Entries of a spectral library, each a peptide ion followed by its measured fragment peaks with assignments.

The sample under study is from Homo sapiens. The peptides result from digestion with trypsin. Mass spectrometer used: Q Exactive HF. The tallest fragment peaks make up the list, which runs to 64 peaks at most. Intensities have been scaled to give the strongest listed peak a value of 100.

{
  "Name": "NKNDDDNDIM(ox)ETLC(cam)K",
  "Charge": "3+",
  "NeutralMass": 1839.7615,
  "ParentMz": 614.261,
  "peak_mz": [110.071, 120.081, 129.102, 130.086, 133.043, 136.075, 147.113, 166.062, 175.119, 180.102, 184.108, 185.164, 201.124, 209.092, 212.103, 223.155, 226.118, 229.119, 230.077, 234.121, 243.144, 249.158, 251.150, 277.085, 289.132, 307.143, 326.170, 357.186, 360.121, 367.182, 378.132, 402.176, 420.228, 466.170, 472.220, 473.206, 491.216, 521.275, 583.304, 587.239, 588.232, 605.819, 606.303, 632.310, 650.319, 651.337, 689.199, 702.267, 706.330, 733.355, 779.339, 797.351, 799.346, 816.315, 817.302, 827.271, 846.439, 897.290, 910.430, 913.327, 914.309, 931.338, 979.520, 1044.412],
  "h": [27, 13, 88, 28, 21, 25, 46, 26, 27, 15, 9, 15, 17, 18, 9, 9, 22, 9, 15, 11, 18, 9, 29, 16, 11, 89, 8, 9, 11, 18, 13, 15, 28, 16, 13, 8, 7, 36, 13, 16, 8, 13, 8, 19, 51, 11, 8, 25, 9, 61, 9, 88, 14, 9, 10, 13, 12, 11, 8, 11, 26, 100, 89, 8],
  "assignment": ["", "", "y1-18", "y1-17", "imm C(cam)", "", "y1", "", "", "", "", "", "int. DI-28", "", "", "", "b2-17", "int. DI", "int. ND", "", "b2", "", "", "int. M(ox)E", "y2-18", "y2", "", "b3", "int. M(ox)ET-18", "", "int. M(ox)ET", "", "y3", "b8^2", "b4", "", "int. IM(ox)ET", "y4", "", "b5", "", "", "", "y5-18", "y5", "", "", "b6", "", "y6-64", "y6-18", "y6", "", "b7", "", "", "y7-64", "", "y7", "b8-18", "b8-17", "b8", "", "b9"]
}
Confidence: 0.99

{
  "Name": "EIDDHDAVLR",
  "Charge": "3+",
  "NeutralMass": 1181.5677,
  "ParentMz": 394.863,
  "peak_mz": [110.071, 112.087, 116.071, 120.081, 128.107, 129.066, 129.102, 130.087, 136.076, 147.113, 157.133, 158.093, 165.100, 169.134, 173.128, 175.119, 185.056, 185.165, 197.128, 201.123, 209.079, 215.139, 225.098, 225.124, 232.142, 236.067, 253.093, 271.177, 277.151, 277.652, 288.203, 301.187, 312.167, 329.194, 350.109, 355.118, 355.701, 368.120, 386.214, 387.272, 388.218, 404.207, 413.215, 430.244, 440.213, 452.718, 458.310, 461.723, 468.205, 470.728, 483.147, 483.268, 501.281, 502.278, 554.184, 573.336, 575.322, 576.295, 581.288, 583.329, 588.337, 603.352, 707.261, 710.397],
  "h": [55, 4, 3, 11, 3, 31, 9, 4, 7, 13, 6, 9, 7, 5, 23, 45, 4, 11, 100, 7, 4, 16, 4, 5, 4, 3, 17, 9, 4, 4, 24, 7, 5, 22, 8, 8, 47, 12, 4, 10, 4, 5, 17, 4, 4, 4, 30, 14, 6, 38, 11, 4, 8, 5, 4, 55, 3, 7, 4, 4, 8, 4, 8, 5],
  "assignment": ["imm H", "imm R-17", "", "", "", "", "", "", "", "", "", "y1-17", "", "", "", "y1", "", "", "", "", "", "a2", "int. DH-28", "b2-18", "", "", "int. DH", "y2-17", "", "", "y2", "", "", "", "", "", "y6^2", "int. DDH", "", "y3", "", "y7-18^2", "y7^2", "", "", "", "y4", "y8-18^2", "", "y8^2", "int. DDHD", "", "", "", "", "y5", "", "", "", "", "", "", "b6-18", "y6"]
}
Confidence: 0.99

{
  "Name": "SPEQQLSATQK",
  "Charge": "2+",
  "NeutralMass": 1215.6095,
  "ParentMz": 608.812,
  "peak_mz": [110.071, 120.081, 129.102, 130.087, 136.076, 147.113, 157.097, 165.103, 175.119, 184.109, 185.092, 199.108, 209.092, 219.150, 226.119, 227.104, 235.119, 244.131, 244.167, 246.158, 257.164, 258.147, 275.174, 276.136, 314.134, 325.189, 343.197, 355.164, 376.222, 447.260, 474.753, 523.281, 534.290, 541.327, 544.336, 565.298, 594.268, 599.302, 599.811, 600.302, 647.372, 649.796, 658.299, 698.361, 720.415, 732.339, 740.353, 740.849, 758.411, 770.394, 771.400, 772.394, 775.432, 790.379, 811.445, 869.422, 885.437, 886.445, 887.436, 903.488, 1032.539, 1033.514, 1204.567, 1205.546],
  "h": [23, 60, 100, 16, 13, 20, 32, 11, 21, 6, 27, 8, 15, 9, 25, 8, 18, 19, 8, 14, 6, 12, 6, 7, 10, 8, 9, 7, 8, 7, 10, 16, 21, 10, 14, 15, 6, 8, 10, 9, 15, 6, 9, 14, 7, 6, 7, 8, 10, 8, 9, 7, 11, 7, 18, 6, 8, 19, 10, 14, 13, 8, 8, 13],
  "assignment": ["", "", "y1-18", "y1-17", "", "y1", "a2", "", "", "", "b2", "", "", "", "", "", "", "", "", "", "", "y2-17", "y2", "", "b3", "", "", "int. PEQ", "y3", "y4", "", "", "y5", "", "", "y10^2", "", "", "prec-18^2", "prec-17^2", "y6", "", "", "", "", "", "", "", "y7-17", "", "", "", "y7", "", "", "", "", "y8-17", "", "y8", "y9", "", "", ""]
}
Confidence: 0.99

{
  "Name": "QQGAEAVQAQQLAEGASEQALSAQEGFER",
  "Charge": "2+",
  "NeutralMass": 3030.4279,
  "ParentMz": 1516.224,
  "peak_mz": [138.055, 168.066, 175.119, 204.087, 240.099, 257.125, 258.107, 297.119, 304.162, 328.163, 329.144, 340.161, 368.156, 428.217, 439.195, 440.179, 456.216, 457.204, 496.215, 497.199, 508.253, 514.228, 550.225, 556.271, 567.256, 568.236, 585.264, 627.314, 637.296, 638.308, 666.321, 667.306, 684.333, 755.371, 765.354, 794.385, 795.366, 812.390, 836.391, 865.420, 866.401, 883.418, 923.419, 1011.491, 1036.502, 1107.543, 1122.522, 1218.586, 1235.602, 1364.634, 1451.676, 1498.713, 1507.220, 1507.725, 1522.708, 1579.734, 1708.787, 1779.821, 1780.803, 1892.904, 2020.982, 2149.027, 2220.051, 2348.097],
  "h": [26, 12, 26, 27, 11, 13, 13, 25, 14, 12, 25, 13, 49, 13, 10, 13, 13, 13, 17, 55, 54, 12, 14, 14, 13, 89, 17, 10, 27, 10, 13, 47, 30, 11, 40, 11, 15, 15, 41, 10, 35, 17, 89, 13, 42, 45, 20, 11, 56, 19, 56, 19, 41, 100, 24, 83, 48, 71, 58, 32, 21, 16, 18, 14],
  "assignment": ["", "", "y1", "", "b2-17", "b2", "int. EQ", "b3-17", "y2", "int. QAQ", "int. EQA", "", "b4-17", "int. EAVQ", "", "", "", "", "b5-18", "b5-17", "y4", "b5", "", "", "b6-18", "b6-17", "b6", "", "y5", "", "b7-18", "b7-17", "b7", "", "y6", "b8-18", "b8-17", "b8", "y7", "b9-18", "b9-17", "b9", "y8", "b10", "y9", "y10", "b11-17", "y11-17", "y11", "y12", "y13", "", "prec-18^2", "prec-17^2", "y14", "y15", "y16", "y17", "", "y18", "y19", "y20", "y21", "y22"]
}
Confidence: 0.99

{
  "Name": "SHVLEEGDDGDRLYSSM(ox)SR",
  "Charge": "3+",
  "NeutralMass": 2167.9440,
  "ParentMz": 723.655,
  "peak_mz": [110.071, 112.087, 129.102, 136.076, 147.113, 152.082, 166.061, 167.093, 175.119, 179.093, 185.166, 195.088, 197.104, 207.088, 208.071, 209.140, 225.098, 237.136, 245.125, 306.155, 324.167, 437.250, 476.255, 508.255, 562.279, 566.290, 594.278, 619.792, 651.790, 673.315, 682.317, 694.647, 695.336, 696.321, 702.322, 705.818, 714.356, 714.849, 717.985, 737.815, 746.325, 761.342, 770.338, 802.339, 825.860, 832.394, 834.862, 857.855, 858.346, 859.383, 866.860, 882.898, 891.402, 914.395, 923.401, 931.934, 940.936, 961.456, 963.931, 972.934, 1060.524, 1188.552, 1189.571, 1317.611],
  "h": [10, 2, 9, 6, 3, 2, 5, 4, 7, 2, 2, 5, 13, 4, 15, 4, 100, 3, 2, 3, 44, 5, 5, 6, 17, 3, 17, 10, 9, 3, 2, 5, 3, 2, 4, 7, 2, 4, 3, 7, 2, 2, 11, 7, 5, 2, 15, 3, 3, 2, 16, 2, 44, 2, 40, 2, 46, 3, 2, 31, 3, 2, 5, 3],
  "assignment": ["imm H", "imm R-17", "", "imm Y", "", "", "", "", "y1", "", "", "", "a2", "b2-18", "", "int. HV-28", "b2", "int. HV", "y2-17", "b3-18", "b3", "b4", "y8-64^2", "y8^2", "y10-64^2", "b5", "y10^2", "y11-64^2", "y11^2", "", "y6-64", "y18^3", "b6", "", "prec-64^3", "y13-64^2", "", "", "prec-17^3", "y13^2", "", "", "y14-64^2", "y14^2", "", "", "y15-64^2", "y15-18^2", "y15-17^2", "", "y15^2", "", "y16-64^2", "y16-18^2", "y16^2", "", "y17-64^2", "", "y17-18^2", "y17^2", "", "", "", ""]
}
Confidence: 0.99